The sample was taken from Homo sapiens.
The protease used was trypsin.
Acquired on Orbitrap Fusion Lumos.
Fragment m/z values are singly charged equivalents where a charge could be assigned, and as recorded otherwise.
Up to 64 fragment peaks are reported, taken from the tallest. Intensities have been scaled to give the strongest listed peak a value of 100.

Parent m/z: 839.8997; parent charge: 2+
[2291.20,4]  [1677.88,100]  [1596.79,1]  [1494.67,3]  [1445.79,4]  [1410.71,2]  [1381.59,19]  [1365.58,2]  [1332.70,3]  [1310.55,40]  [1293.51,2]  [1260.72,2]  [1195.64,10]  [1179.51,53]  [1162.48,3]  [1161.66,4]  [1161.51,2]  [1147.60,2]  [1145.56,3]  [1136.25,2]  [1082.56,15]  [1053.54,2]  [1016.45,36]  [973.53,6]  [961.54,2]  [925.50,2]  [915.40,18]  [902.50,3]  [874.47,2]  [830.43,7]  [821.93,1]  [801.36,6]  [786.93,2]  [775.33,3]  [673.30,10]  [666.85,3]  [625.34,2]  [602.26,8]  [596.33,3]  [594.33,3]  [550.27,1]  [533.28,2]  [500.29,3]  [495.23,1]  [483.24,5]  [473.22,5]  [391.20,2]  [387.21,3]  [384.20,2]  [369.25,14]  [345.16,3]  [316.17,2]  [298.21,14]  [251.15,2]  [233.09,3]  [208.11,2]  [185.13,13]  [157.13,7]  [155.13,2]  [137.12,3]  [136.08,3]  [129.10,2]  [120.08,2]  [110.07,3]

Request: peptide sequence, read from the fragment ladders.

Neutral precursor mass: 1677.785 Da, from m/z 839.8997 at charge 2+.

The y series goes from the C-terminus, and its starting value is water plus a proton (19.018):
y2 345.16: +326.14 = possibly Y + Y
y3 473.22: +128.06 = Q
y4 602.26: +129.04 = E
y5 673.30: +71.04 = A
y6 801.36: +128.06 = Q
y7 915.40: +114.04 = N
y8 1016.45: +101.05 = T
y9 1179.51: +163.06 = Y
y10 1310.55: +131.04 = M
y11 1381.59: +71.04 = A
From the last y ion up to MH+: 297.20 = an unread stretch

In the b series, reading runs from the N-terminus and begins at a proton (1.007):
b2 185.13: +184.12 = a gap that fits A + L/I (order open)
b3 298.21: +113.08 = L/I
b4 369.25: +71.04 = A
b5 500.29: +131.04 = M
b 1494.67: +994.38 = an unread stretch
MH+ - H2O - last b ion: 166.11 = R(+10.01)

b 1494.67 plus y 345.16 differs from the neutral mass plus two protons by 160.03 = C(+57.02)

Sequence with mass gaps: [184.12]LAMYTNQAEQC[Carbamidomethyl]R[Label:13C(6)15N(4)]. L = Leu or Ile.

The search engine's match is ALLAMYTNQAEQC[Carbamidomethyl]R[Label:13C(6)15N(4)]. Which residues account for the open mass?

Gap 184.12 -> AL (184.121)
Peptide mass: 1677.784 Da (calculated).

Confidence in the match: secure
Fragment ions:
| m/z | ion |
|---|---|
| 136.08 | imm Y |
| 157.13 | a2 |
| 185.13 | b2 |
| 298.21 | b3 |
| 316.17 | internal-LAM |
| 345.16 | y2 |
| 369.25 | b4 |
| 473.22 | y3 |
| 500.29 | b5 |
| 602.26 | y4 |
| 673.30 | y5 |
| 801.36 | y6 |
| 915.40 | y7 |
| 1016.45 | y8 |
| 1161.51 | y9-H2O |
| 1162.48 | y9-NH3 |
| 1179.51 | y9 |
| 1293.51 | y10-NH3 |
| 1310.55 | y10 |
| 1381.59 | y11 |
| 1494.67 | b13 |